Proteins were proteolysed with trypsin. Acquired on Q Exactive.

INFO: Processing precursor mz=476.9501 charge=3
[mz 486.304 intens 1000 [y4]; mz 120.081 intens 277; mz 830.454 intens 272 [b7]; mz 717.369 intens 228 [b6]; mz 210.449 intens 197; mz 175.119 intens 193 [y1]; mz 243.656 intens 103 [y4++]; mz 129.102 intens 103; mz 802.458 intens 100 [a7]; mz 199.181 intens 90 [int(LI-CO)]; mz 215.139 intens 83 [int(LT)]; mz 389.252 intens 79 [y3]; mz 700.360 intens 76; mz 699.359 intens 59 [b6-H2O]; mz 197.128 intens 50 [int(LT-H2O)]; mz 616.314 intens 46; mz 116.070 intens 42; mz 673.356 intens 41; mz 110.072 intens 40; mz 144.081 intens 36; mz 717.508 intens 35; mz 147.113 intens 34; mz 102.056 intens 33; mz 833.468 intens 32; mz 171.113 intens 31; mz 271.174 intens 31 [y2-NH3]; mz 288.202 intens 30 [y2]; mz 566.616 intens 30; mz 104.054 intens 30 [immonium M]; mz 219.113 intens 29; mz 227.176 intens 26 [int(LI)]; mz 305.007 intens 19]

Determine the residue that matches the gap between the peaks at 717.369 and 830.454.
The distance between the peaks is 113.085, which fits the residue mass of leucine or isoleucine (L/I), 113.084.

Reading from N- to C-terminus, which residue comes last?
Arginine (R).

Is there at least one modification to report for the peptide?
No, there is none to report.

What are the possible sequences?
MRQSLTLIPTLR
Assignment confidence: almost certain

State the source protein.
Proline--tRNA ligase (proS, O31755), residues 1 to 12.

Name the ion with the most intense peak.
mz=486.304; ion=y4; description=the last 4 residues (PTLR), charge 1+